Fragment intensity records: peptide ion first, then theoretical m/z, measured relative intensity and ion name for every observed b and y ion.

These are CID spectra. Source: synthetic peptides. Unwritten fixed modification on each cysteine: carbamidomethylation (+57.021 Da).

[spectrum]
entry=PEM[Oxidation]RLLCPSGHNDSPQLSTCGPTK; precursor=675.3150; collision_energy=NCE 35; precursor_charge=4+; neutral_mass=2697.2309
m/z | rel. int. | Ion
201.621 | 0.007 | y4^2+
227.103 | 0.014 | b2
248.160 | 0.004 | y2
265.623 | 0.005 | b4^2+
281.636 | 0.010 | y5^2+
322.165 | 0.006 | b5^2+
332.160 | 0.021 | y6^2+
345.213 | 0.021 | y3
374.138 | 0.019 | b3
375.676 | 0.031 | y7^2+
378.707 | 0.039 | b6^2+
402.235 | 0.066 | y4
432.206 | 0.055 | b11^3+
432.218 | 0.055 | y8^2+
458.723 | 0.127 | b7^2+
470.220 | 0.031 | b12^3+
496.247 | 0.016 | y9^2+
507.249 | 0.014 | b8^2+
508.562 | 0.153 | b13^3+
514.572 | 0.007 | y14^3+
530.239 | 0.022 | b4
537.573 | 0.159 | b14^3+
544.774 | 0.318 | y10^2+
562.265 | 0.160 | y5
562.590 | 0.160 | y16^3+
569.924 | 0.086 | b15^3+
579.276 | 0.016 | b10^2+
588.290 | 0.059 | y11^2+
594.941 | 0.014 | y17^3+
612.610 | 1.000 | b16^3+
643.323 | 0.101 | b5
645.803 | 0.024 | y12^2+
647.805 | 0.076 | b11^2+
648.284 | 0.076 | y18^3+
650.305 | 0.254 | b17^3+
663.313 | 0.273 | y6
679.316 | 0.005 | b18^3+
685.979 | 0.005 | y19^3+
702.825 | 0.013 | y13^2+
704.827 | 0.019 | b12^2+
723.674 | 0.019 | y20^3+
750.345 | 0.569 | y7
756.407 | 0.039 | b6
762.340 | 0.117 | b13^2+
766.342 | 0.027 | b20^3+
771.354 | 0.032 | y14^2+
785.349 | 0.017 | b21^3+
799.865 | 0.016 | y15^2+
805.856 | 0.626 | b14^2+
817.700 | 0.015 | b22^3+
824.719 | 0.106 | y22^3+
843.381 | 0.018 | y16^2+
851.382 | 0.027 | b23^3+
854.383 | 0.054 | b15^2+
863.429 | 0.329 | y8
867.733 | 0.025 | y23^3+
891.907 | 0.117 | y17^2+
916.438 | 0.023 | b7
918.412 | 0.790 | b16^2+
971.923 | 0.031 | y18^2+
974.954 | 0.173 | b17^2+
991.488 | 0.051 | y9
1013.491 | 0.005 | b8
1018.470 | 0.022 | b18^2+
1028.465 | 0.007 | y19^2+
1068.994 | 0.012 | b19^2+
1088.541 | 0.049 | y10
1149.009 | 0.008 | b20^2+
1157.544 | 0.005 | b10
1175.573 | 0.018 | y11
1290.599 | 0.004 | y12
1294.603 | 0.002 | b11
1404.642 | 0.003 | y13
1523.673 | 0.001 | b13

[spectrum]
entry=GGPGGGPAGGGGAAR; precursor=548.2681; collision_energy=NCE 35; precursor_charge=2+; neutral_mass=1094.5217
m/z | rel. int. | Ion
175.119 | 0.011 | y1
212.103 | 0.012 | b3
246.156 | 0.014 | y2
269.124 | 0.048 | b4
317.193 | 0.006 | y3
326.146 | 0.096 | b5
357.188 | 0.009 | y9^2+
374.215 | 0.020 | y4
383.167 | 0.152 | b6
385.699 | 0.007 | y10^2+
414.210 | 0.009 | y11^2+
431.236 | 0.032 | y5
442.720 | 0.001 | y12^2+
480.220 | 0.006 | b7
488.258 | 0.062 | y6
491.247 | 1.000 | y13^2+
519.757 | 0.031 | y14^2+
545.279 | 0.017 | y7
608.279 | 0.024 | b9
616.316 | 0.014 | y8
665.300 | 0.014 | b10
713.369 | 0.414 | y9
722.322 | 0.009 | b11
770.390 | 0.180 | y10
779.343 | 0.003 | b12
827.412 | 0.136 | y11
850.380 | 0.010 | b13
884.433 | 0.039 | y12
921.417 | 0.019 | b14
981.486 | 0.001 | y13

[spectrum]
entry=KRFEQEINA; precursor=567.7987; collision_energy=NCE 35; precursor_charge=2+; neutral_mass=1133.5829
m/z | rel. int. | Ion
204.098 | 0.175 | y2
281.161 | 0.007 | b4^2+
285.203 | 0.070 | b2
317.182 | 0.082 | y3
345.190 | 0.034 | b5^2+
409.711 | 0.195 | b6^2+
432.272 | 0.050 | b3
446.225 | 0.036 | y4
466.253 | 0.667 | b7^2+
503.751 | 0.058 | y8^2+
523.275 | 0.952 | b8^2+
561.314 | 0.097 | b4
574.283 | 0.035 | y5
689.373 | 0.243 | b5
703.326 | 0.004 | y6
818.416 | 0.414 | b6
850.394 | 0.023 | y7
931.500 | 1.000 | b7
1006.495 | 0.058 | y8
1045.542 | 0.004 | b8

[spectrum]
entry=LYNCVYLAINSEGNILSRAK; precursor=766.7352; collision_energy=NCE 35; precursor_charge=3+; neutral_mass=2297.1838
m/z | rel. int. | Ion
277.155 | 0.138 | b2
344.229 | 0.006 | y6^2+
374.251 | 0.048 | y3
391.198 | 0.047 | b3
401.251 | 0.017 | y7^2+
429.761 | 0.021 | y8^2+
461.283 | 0.038 | y4
494.283 | 0.014 | y9^2+
551.228 | 0.107 | b4
574.367 | 0.055 | y5
650.297 | 0.133 | b5
651.362 | 0.158 | y12^2+
686.881 | 0.222 | y13^2+
687.451 | 0.222 | y6
743.423 | 0.212 | y14^2+
801.494 | 0.029 | y7
813.360 | 0.049 | b6
824.954 | 1.000 | y15^2+
858.516 | 0.048 | y8
874.489 | 0.570 | y16^2+
926.444 | 0.029 | b7
987.558 | 0.033 | y9
1041.028 | 0.004 | b18^2+
1074.590 | 0.017 | y10
1076.546 | 0.040 | b19^2+
1110.565 | 0.025 | b9
1188.633 | 0.038 | y11
1224.608 | 0.010 | b10
1311.640 | 0.011 | b11
1372.754 | 0.005 | y13
1611.747 | 0.003 | b14

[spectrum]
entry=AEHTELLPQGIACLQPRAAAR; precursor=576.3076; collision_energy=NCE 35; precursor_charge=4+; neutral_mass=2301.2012
m/z | rel. int. | Ion
175.119 | 0.002 | y1
201.087 | 0.005 | b2
214.466 | 0.002 | y6^3+
220.100 | 0.001 | b4^2+
246.156 | 0.002 | y2
272.669 | 0.002 | y5^2+
284.622 | 0.005 | b5^2+
317.193 | 0.001 | y3
321.196 | 0.028 | y6^2+
338.146 | 0.003 | b3
348.191 | 0.004 | y9^3+
371.870 | 0.020 | y10^3+
385.225 | 0.032 | y7^2+
388.230 | 0.008 | y4
397.706 | 0.070 | b7^2+
409.564 | 0.054 | y11^3+
428.572 | 0.051 | y12^3+
439.194 | 0.007 | b4
441.767 | 0.034 | y8^2+
446.232 | 0.039 | b8^2+
471.258 | 0.008 | y13^3+
503.609 | 0.024 | y14^3+
510.261 | 0.177 | b9^2+
521.782 | 0.171 | y9^2+
538.772 | 0.228 | b10^2+
541.303 | 0.077 | y15^3+
544.331 | 0.008 | y5
557.301 | 0.604 | y10^2+
568.236 | 0.021 | b5
595.314 | 0.106 | b11^2+
613.843 | 0.093 | y11^2+
622.012 | 0.013 | y17^3+
630.833 | 0.067 | b12^2+
639.000 | 0.004 | b17^3+
641.384 | 0.004 | y6
642.354 | 0.333 | y12^2+
655.695 | 0.006 | y18^3+
662.679 | 0.002 | b18^3+
681.320 | 0.082 | b6
686.358 | 0.010 | b19^3+
701.381 | 0.016 | y19^3+
706.383 | 0.119 | y13^2+
710.037 | 0.010 | b20^3+
710.848 | 0.023 | b13^2+
744.395 | 0.013 | y20^3+
754.909 | 0.296 | y14^2+
767.390 | 0.030 | b14^2+
769.443 | 0.003 | y7
794.404 | 1.000 | b7
811.451 | 0.001 | y15^2+
831.419 | 0.021 | b15^2+
882.527 | 0.001 | y8
891.457 | 0.003 | b8
932.515 | 0.001 | y17^2+
1019.516 | 0.020 | b9
1051.568 | 0.001 | y19^2+
1076.537 | 0.033 | b10
1189.621 | 0.003 | b11
1260.658 | 0.001 | b12